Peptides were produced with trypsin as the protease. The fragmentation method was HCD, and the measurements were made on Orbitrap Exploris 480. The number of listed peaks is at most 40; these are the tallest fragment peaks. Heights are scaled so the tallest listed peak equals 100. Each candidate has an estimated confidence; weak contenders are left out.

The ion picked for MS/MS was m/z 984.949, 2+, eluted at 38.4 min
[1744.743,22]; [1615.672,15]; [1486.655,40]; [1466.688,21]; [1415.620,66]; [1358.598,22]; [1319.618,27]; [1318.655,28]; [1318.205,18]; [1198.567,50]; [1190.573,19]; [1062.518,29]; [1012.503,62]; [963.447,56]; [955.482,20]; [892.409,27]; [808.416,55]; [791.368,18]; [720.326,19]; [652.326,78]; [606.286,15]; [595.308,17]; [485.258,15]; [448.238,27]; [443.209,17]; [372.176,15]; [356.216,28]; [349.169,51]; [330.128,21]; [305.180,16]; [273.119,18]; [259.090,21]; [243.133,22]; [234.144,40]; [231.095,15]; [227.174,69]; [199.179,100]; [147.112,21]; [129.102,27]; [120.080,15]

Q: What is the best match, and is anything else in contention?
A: SGQTEFEQVATANWDSAK (prob. 0.99)

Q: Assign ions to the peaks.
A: 963.447 [y9], 1062.518 [y10], 129.102 [y1-H2O], 1319.618 [y12], 892.409 [y8], 1466.688 [y13], 147.112 [y1], 720.326 [y6], 1190.573 [y11], 273.119 [b3], 791.368 [y7], 305.180 [y3], 606.286 [y5], 120.080 [F immonium]

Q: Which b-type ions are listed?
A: b3.

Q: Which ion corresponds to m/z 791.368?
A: The peak at m/z 791.368 belongs to y7, i.e. the last 7 residues (ANWDSAK), charge 1+.